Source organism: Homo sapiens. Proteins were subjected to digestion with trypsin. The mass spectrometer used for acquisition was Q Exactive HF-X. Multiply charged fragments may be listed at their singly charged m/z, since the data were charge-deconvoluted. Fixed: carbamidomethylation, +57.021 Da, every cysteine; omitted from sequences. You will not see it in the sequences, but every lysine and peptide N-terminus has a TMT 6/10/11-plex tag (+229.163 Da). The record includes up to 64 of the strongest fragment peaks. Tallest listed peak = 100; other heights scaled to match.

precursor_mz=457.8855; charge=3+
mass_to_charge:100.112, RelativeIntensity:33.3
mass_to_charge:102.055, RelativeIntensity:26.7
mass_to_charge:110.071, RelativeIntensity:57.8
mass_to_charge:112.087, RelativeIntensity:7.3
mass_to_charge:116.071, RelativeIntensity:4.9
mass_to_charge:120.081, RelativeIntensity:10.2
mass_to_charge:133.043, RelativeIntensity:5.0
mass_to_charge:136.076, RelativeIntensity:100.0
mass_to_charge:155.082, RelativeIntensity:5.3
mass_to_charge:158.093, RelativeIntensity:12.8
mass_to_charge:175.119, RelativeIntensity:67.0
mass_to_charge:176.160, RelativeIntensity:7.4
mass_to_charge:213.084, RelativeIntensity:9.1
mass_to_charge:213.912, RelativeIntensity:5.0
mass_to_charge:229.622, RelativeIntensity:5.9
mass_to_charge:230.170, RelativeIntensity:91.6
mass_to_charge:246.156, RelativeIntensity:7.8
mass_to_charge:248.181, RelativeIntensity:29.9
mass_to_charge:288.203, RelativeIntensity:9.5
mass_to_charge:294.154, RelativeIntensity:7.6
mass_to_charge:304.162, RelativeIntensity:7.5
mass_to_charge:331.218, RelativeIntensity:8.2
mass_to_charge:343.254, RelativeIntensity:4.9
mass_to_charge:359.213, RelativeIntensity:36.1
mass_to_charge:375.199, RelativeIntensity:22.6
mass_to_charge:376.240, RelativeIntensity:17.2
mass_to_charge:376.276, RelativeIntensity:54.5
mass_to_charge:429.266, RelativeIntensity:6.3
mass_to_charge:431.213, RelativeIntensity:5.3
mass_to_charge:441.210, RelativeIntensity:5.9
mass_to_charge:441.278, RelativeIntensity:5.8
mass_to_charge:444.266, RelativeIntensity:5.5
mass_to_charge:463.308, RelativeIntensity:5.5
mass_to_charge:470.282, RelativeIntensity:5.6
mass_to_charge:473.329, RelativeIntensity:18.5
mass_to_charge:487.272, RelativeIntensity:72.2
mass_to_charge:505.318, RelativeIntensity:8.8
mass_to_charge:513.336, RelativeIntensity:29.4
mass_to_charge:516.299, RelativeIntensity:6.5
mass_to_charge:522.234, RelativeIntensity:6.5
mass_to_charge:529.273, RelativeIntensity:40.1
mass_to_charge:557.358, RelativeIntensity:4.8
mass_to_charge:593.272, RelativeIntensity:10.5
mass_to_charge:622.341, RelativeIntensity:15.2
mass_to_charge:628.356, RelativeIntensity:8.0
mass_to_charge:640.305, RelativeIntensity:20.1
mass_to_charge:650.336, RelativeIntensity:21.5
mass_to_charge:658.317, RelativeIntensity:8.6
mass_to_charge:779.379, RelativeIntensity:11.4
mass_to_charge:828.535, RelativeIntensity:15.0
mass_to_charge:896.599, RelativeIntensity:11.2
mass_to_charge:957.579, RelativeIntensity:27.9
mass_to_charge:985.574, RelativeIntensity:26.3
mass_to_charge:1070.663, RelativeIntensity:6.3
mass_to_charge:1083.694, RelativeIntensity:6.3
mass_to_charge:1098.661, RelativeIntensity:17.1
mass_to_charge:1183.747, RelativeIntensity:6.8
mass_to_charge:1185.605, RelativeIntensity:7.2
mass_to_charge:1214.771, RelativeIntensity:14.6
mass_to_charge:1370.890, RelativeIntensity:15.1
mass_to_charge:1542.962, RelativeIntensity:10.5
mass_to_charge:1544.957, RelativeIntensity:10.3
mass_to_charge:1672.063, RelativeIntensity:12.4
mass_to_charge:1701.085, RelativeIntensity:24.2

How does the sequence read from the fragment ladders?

Precursor m/z = 457.8855, charge = 3+, neutral mass = 1370.635 Da.

y ladder (C-terminus first), start = water + proton (19.018):
y1 175.119: +156.101 = R
y2 304.162: +129.043 = E
y3 375.199: +71.037 = A
y4 522.234: +147.035 = M(+15.99)
y5 593.272: +71.038 = A
Last y -> MH+ (whole peptide): 778.37 = a gap (residues unknown)

b series | from N-terminus | start H+ (1.007):
b1 359.213: +358.206 = E with the terminal +229.16
b2 487.272: +128.059 = Q
b3 650.336: +163.064 = Y
b4 779.379: +129.043 = E

Answer: the peptide is EQYEAM(+15.99)AER, with calculated mass 1370.634 Da.

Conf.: 99%
Fragment matches:
  136.076 Imm-Y
  230.170 tag ion
  487.272 b2
  175.119 y1
  529.273 y5-CH4SO
  359.213 b1
  102.055 Imm-E
  375.199 y3
  650.336 b3
  622.341 a3
  158.093 y1-NH3
  779.379 b4
  593.272 y5
  658.317 y6-CH4SO
  331.218 a1
  304.162 y2
  112.087 Imm-R-NH3
  522.234 y4